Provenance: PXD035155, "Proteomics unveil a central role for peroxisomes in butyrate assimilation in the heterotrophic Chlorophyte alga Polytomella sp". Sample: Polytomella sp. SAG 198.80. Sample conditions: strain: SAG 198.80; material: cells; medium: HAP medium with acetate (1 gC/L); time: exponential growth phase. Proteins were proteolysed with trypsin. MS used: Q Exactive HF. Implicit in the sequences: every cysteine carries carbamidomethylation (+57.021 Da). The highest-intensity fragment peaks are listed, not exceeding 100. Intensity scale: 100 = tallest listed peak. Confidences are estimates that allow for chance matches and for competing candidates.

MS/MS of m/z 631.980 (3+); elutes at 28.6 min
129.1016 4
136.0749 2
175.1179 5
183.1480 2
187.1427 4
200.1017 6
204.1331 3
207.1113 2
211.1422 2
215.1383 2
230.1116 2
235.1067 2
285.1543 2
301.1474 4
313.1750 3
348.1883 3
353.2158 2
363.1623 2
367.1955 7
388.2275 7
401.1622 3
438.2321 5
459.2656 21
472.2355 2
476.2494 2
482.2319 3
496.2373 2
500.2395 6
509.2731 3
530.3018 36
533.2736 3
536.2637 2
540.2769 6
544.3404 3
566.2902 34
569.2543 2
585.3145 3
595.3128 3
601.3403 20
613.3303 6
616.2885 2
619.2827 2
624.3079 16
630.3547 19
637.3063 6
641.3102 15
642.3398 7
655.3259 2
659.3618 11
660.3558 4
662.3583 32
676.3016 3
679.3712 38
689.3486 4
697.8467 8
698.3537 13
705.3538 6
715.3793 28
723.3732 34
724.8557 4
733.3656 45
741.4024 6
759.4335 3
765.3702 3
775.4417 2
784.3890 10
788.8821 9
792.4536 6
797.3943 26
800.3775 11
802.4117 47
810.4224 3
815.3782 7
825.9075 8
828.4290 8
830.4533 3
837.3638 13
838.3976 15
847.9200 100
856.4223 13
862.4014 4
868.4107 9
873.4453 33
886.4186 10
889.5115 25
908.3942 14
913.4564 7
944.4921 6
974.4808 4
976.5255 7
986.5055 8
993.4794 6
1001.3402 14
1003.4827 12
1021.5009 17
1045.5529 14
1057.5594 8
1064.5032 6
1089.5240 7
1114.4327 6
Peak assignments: 175.12 -> y1 | 388.23 -> y4 | 459.27 -> y5 | 530.30 -> y6 | 601.34 -> y7 | 715.38 -> y8 | 802.41 -> y9 | 873.45 -> y10 | 1057.56 -> y12 | 641.31 -> y14 2+ | 697.85 -> y15 2+ | 733.37 -> y16 2+ | 797.39 -> y17 2+ | 847.92 -> y18 2+ | 200.10 -> b2 | 301.15 -> b3 | 500.24 -> b5 | 613.33 -> b6 | 837.36 -> b8 | 908.39 -> b9 | 1021.50 -> b10 | 698.35 -> y8-NH3 | 784.39 -> y9-H2O | 856.42 -> y10-NH3 | 724.86 -> y16-NH3 2+ | 788.88 -> y17-NH3 2+ | 482.23 -> b5-H2O | 595.31 -> b6-H2O | 1003.48 -> b10-H2O | 230.11 -> int QT | 285.15 -> int AAAA
Possible identities:
1. AQTQALSDALASNAAAAAAR plus a sodium ion in place of a proton (+21.982 Da), site not determined (90%)
Measured neutral mass: 1892.918 Da